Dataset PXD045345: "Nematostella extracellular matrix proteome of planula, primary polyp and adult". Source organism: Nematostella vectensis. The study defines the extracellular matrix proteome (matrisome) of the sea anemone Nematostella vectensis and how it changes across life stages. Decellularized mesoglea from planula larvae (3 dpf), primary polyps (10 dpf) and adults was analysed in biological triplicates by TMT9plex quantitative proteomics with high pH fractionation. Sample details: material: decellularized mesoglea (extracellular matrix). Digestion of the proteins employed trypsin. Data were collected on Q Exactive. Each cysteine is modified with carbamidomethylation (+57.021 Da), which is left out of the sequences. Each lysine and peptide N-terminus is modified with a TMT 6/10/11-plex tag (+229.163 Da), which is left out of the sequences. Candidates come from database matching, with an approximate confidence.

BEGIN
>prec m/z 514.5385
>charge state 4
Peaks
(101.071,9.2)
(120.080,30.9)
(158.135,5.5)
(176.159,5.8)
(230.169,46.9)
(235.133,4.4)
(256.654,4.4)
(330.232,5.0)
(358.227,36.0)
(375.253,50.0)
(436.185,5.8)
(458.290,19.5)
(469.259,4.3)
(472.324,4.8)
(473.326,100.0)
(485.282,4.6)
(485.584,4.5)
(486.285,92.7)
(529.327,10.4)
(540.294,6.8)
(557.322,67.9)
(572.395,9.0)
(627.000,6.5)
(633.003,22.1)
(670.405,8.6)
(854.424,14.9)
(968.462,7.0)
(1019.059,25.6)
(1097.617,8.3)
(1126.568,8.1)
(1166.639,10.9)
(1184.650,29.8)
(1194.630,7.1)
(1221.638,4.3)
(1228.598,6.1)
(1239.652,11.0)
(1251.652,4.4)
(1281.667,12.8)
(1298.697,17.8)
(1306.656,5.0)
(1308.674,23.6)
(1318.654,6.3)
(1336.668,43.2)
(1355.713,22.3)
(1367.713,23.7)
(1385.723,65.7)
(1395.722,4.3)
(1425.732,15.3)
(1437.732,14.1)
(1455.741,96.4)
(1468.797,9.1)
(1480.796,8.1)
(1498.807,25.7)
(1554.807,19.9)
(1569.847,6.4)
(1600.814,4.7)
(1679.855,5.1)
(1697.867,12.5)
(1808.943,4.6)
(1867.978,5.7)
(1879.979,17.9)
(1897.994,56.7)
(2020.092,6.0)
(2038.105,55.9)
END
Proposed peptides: {"QQADWLLLSLFPK with a calcium ion in place of two protons (+37.947 Da); the site is not settled": "30%", "none of these": "70%"}
Annotated peaks: 101.071: Imm-Q; 120.080: Imm-F; 230.169: whole tag; 330.232: a1; 358.227: b1; 458.290: a2; 469.259: b2-NH3; 473.326: y2; 486.285: b2; 529.327: a3; 540.294: b3-NH3; 557.322: b3; 1480.796: y10-H2O; 1498.807: y10; 1569.847: y11; 1679.855: b12